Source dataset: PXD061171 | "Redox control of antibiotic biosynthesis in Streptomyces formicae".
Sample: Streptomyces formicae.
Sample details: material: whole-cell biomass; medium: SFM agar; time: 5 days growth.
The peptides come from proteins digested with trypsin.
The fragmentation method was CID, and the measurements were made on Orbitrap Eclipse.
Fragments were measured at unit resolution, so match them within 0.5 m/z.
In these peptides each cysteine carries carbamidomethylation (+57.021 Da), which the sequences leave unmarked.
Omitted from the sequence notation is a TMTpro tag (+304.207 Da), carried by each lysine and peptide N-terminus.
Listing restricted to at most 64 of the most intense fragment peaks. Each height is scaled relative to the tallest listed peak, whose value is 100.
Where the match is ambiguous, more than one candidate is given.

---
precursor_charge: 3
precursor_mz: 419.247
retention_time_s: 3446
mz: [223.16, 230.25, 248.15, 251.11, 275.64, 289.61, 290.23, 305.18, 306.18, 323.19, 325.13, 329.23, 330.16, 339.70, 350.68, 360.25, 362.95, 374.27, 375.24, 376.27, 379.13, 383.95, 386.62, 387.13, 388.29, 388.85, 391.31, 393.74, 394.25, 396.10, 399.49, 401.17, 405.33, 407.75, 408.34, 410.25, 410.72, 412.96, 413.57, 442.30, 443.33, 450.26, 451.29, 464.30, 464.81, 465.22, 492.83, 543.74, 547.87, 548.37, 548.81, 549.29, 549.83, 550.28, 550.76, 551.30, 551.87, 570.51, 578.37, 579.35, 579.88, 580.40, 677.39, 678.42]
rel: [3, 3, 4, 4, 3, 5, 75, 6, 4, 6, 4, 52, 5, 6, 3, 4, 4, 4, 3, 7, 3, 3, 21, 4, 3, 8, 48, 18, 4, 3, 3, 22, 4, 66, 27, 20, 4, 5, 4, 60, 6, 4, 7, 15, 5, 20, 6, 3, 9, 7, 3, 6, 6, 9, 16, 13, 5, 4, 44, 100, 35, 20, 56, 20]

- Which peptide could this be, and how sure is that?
  CLVHLGPR 99%

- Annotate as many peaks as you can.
  y5++ = 290.23, y3+ = 329.23, b4++ = 407.75, y4+ = 442.30, y4+ 13C = 443.33, b5++ = 464.30, b1+ = 465.22, a2+ = 550.28, b2+ = 578.37, y5+ = 579.35, b3+ = 677.39

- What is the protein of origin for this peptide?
  Beta-glucosidase (KY5_2472c, A0A291Q6S7), residues 539 to 546.